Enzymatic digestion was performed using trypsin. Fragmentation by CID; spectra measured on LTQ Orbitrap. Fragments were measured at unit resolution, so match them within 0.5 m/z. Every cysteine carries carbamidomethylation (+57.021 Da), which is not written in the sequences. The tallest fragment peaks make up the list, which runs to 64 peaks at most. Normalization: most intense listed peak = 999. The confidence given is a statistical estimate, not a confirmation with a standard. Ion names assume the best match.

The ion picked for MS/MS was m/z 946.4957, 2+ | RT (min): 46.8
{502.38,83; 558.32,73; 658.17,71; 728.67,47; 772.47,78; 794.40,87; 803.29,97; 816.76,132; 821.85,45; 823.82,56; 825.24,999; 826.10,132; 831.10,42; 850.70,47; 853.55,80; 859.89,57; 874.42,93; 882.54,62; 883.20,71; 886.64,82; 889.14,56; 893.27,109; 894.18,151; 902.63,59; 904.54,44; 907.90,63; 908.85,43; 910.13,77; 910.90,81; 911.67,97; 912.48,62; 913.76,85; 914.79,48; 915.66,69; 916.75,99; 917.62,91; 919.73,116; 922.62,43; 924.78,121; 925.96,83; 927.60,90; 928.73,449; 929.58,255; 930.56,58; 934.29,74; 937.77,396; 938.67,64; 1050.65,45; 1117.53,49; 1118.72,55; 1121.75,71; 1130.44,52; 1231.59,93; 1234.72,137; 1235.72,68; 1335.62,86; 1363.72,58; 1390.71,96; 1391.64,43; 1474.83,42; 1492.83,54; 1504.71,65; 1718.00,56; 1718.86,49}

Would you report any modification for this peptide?
No modifications to list.

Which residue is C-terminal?
Arginine, i.e. R.

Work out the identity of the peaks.
502.38 -> y4; 794.40 -> y6 +YE; 922.62 -> y7 +Q; 1050.65 -> y8 +Q; 1121.75 -> y9 +A; 1234.72 -> y10 +L; 1363.72 -> y11 +E; 1492.83 -> y12 +E; 825.24 -> y13(2+) +R; 882.54 -> y14(2+) +D; 658.17 -> b5; 1390.71 -> b11; 1718.00 -> b14 +TIL; 904.54 -> y7-H2O; 937.77 -> precursor-H2O(2+); 1235.72 -> y10+i; 1391.64 -> b11+i; 1718.86 -> b14+i

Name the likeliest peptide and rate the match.
KDREELAQQYETILR, 99%

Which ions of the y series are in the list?
y4, y6, y7, y8, y9, y10, y11, y12, y13 and y14.